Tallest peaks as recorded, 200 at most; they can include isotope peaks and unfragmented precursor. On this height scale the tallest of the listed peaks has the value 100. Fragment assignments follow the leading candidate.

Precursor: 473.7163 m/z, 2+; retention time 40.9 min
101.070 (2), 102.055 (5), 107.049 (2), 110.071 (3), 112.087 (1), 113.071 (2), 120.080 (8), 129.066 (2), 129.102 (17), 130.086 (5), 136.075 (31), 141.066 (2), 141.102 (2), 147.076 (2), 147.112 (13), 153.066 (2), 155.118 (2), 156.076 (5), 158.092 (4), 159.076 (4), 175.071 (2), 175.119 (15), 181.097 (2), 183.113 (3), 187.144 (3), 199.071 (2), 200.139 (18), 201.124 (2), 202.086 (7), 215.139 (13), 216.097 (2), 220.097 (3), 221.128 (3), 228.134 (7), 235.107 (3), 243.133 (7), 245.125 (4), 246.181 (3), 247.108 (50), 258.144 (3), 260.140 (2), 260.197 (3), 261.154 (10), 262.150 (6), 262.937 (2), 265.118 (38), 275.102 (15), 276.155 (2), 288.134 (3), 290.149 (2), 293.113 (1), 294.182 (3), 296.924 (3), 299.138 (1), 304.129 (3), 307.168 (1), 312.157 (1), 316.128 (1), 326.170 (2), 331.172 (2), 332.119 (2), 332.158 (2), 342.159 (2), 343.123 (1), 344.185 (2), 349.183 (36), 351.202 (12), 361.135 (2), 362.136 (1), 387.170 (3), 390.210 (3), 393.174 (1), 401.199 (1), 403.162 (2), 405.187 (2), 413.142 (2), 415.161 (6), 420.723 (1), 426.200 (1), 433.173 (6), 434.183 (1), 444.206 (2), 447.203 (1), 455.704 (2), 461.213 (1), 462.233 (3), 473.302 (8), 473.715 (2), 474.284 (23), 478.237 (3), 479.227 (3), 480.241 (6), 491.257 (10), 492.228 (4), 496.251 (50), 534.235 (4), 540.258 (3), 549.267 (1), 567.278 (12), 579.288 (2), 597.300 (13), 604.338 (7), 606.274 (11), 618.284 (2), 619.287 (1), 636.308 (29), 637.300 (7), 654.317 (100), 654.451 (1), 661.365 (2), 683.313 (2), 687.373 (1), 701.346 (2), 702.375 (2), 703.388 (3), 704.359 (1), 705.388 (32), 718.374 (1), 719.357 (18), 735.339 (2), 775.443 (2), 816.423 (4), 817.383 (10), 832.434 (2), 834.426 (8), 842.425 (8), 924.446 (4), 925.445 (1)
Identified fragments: 175.119 [y1 +R], 262.150 [y2 +S], 349.183 [y3 +S], 496.251 [y4 +F], 597.300 [y5 +T], 654.317 [y6 +G], 817.383 [y7 +Y], 293.113 [b2 +EY], 158.092 [y1-17], 245.125 [y2-17], 331.172 [y3-18], 332.158 [y3-17], 478.237 [y4-18], 479.227 [y4-17], 579.288 [y5-18], 290.149 [y5-18^2], 636.308 [y6-18], 637.300 [y6-17], 275.102 [b2-18], 433.173 [b4-18], 102.055 [a1], 265.118 [a2], 473.715 [parent^2], 141.066 [int. GT-18], 147.076 [int. SS-28], 159.076 [int. GT], 175.071 [int. SS], 235.107 [int. FS], 393.174 [int. GTFS], 112.087 [immonium R-17], 120.080 [immonium F], 136.075 [immonium Y]
Interpretation: EYGTFSSR
Probability: 99%
Modified residues: none; Error: -1.2 ppm; Matched intensity: 47%; Cleavages seen: 7 of 7
Further peaks fit a co-eluting peptide: LETLTSQR/2 at m/z 474.26, with 243.133 [b2], 390.210 [y3], 491.257 [y4], 604.338 [y5], 705.388 [y6], 834.426 [y7]

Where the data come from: Experimental condition: organism: Cuerna striata; material: spermatostyles (pooled from several males); extract: SDS-PAGE gel slice, in-gel tryptic digest; fraction: gel slice 3. Protease for the digest: trypsin. Acquisition instrument: Orbitrap Fusion Lumos.